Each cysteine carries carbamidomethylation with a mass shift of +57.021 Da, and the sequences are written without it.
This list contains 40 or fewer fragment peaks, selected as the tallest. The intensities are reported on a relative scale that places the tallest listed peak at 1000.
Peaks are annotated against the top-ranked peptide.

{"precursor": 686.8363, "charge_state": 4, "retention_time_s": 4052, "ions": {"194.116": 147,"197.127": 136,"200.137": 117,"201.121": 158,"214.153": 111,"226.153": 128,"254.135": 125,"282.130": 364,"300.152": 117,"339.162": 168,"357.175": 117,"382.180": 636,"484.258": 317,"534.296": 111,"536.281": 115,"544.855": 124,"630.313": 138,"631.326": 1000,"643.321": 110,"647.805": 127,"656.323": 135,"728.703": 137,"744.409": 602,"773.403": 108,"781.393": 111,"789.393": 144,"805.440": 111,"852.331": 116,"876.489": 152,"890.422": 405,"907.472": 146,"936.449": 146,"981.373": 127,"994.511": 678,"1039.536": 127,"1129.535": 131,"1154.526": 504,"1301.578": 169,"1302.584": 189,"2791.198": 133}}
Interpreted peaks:
y4: 484.258
y5: 631.326
y6: 744.409
y7: 907.472
y8: 994.511
y9: 1154.526
b3: 357.175
b3-H2O: 339.162
a2: 214.153
internal PK: 226.153
Rank 1: QLDPKFQEQTNIFCSYIFTHAR via the M+1 peak
Confidence: tentative
Lower-ranked matches: QLDPKFQEQTN[Deamidated]IFCSYIFTHAR (speculative); QLDPKFQEQ[Deamidated]TNIFCSYIFTHAR (speculative); QLDPKFQ[Deamidated]EQTNIFCSYIFTHAR (speculative)
From protein: Guanylate-binding protein 6 (GBP6, Q6ZN66) | Taxon: Homo sapiens

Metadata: Taxon: Homo sapiens. The sample: material: urine; method: MStern blot, Q Exactive, 75 min gradient, DDA. The peptides come from proteins digested with trypsin. Fragmented by HCD.